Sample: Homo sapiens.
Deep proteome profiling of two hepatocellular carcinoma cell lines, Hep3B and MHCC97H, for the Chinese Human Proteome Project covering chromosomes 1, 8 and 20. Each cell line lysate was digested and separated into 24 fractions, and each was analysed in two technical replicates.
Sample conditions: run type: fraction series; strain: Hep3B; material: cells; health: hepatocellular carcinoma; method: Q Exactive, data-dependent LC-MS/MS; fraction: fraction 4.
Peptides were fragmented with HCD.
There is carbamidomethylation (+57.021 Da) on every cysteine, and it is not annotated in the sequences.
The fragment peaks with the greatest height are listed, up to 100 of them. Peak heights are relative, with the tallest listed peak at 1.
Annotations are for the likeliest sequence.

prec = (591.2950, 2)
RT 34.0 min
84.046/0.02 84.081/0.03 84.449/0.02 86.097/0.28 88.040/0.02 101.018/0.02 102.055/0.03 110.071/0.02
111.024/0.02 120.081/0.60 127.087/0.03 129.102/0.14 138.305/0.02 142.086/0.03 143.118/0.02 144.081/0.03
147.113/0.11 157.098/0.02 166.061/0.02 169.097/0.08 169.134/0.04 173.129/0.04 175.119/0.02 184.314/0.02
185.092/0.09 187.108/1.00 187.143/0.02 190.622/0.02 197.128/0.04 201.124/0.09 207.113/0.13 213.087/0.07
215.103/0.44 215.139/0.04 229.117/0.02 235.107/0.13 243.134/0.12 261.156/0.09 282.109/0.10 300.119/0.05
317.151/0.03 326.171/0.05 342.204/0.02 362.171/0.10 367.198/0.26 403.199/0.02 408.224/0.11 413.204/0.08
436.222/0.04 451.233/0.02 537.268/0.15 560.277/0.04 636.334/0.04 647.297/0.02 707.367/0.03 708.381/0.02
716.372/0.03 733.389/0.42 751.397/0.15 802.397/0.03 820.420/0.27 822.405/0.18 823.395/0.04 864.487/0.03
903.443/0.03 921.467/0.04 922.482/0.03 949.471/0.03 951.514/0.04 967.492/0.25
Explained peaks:
147.113 y1
261.156 y2
408.224 y3
537.268 y4
636.334 y5
733.389 y6
367.198 y6^2
820.420 y7
967.492 y8
215.103 b2
362.171 b3
129.102 y1-H2O
949.471 y8-H2O
88.040 a1
187.108 a2
157.098 internal SP-CO
169.134 internal PV-CO
185.092 internal SP
197.128 internal PV
201.124 internal VE-CO
207.113 internal FS-CO
229.117 internal VE
235.107 internal FS
326.171 internal PVE
413.204 internal SPVE
84.046 immonium E-H2O
84.081 immonium K-NH3
102.055 immonium E
120.081 immonium F
Proposed sequence: DVFSPVEFNK - secure
PTMs: none | Molecular formula: C55H80N12O17 | Calculated monoisotopic mass: 1180.5764 Da | Protein match: Vacuolar protein sorting-associated protein 51 homolog (VPS51, Q9UID3) | Position in protein: 687-696 | Observed mass: 1180.575 Da